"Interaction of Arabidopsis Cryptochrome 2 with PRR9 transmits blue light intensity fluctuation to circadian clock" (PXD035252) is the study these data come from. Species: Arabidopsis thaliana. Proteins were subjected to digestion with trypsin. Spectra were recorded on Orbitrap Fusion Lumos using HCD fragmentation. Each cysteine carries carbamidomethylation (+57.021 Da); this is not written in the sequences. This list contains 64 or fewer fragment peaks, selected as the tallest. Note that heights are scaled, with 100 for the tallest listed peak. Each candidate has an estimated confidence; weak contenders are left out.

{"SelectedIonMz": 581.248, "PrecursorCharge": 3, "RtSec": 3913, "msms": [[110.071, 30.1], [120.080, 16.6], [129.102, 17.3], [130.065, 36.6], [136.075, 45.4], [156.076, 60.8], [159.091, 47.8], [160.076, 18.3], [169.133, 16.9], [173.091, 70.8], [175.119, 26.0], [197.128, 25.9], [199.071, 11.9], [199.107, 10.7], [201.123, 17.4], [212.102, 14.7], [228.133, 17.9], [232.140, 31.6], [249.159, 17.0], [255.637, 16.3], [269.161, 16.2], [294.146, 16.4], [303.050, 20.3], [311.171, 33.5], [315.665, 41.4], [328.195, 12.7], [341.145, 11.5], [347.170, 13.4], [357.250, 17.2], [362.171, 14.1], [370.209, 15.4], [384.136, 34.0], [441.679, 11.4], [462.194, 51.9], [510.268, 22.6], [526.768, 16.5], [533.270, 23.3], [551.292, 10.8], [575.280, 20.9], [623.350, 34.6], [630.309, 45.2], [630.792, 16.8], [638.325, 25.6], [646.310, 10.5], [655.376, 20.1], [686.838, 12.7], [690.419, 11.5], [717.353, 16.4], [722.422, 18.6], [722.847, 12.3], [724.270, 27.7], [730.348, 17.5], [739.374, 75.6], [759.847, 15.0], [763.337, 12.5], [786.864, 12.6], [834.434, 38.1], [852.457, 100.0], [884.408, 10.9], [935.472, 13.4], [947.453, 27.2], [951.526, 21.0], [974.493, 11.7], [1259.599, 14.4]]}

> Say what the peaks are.
110.071 [immonium H], 136.075 [immonium Y], 156.076 [y1], 159.091 [immonium W], 269.161 [y2], 315.665 [y5²⁺], 341.145 [int PEN], 362.171 [int PYT], 370.209 [y3], 384.136 [b3], 533.270 [y4], 717.353 [y6], 724.270 [b6]

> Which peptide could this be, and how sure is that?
{"MDHPENWDSPYTLH": 0.99}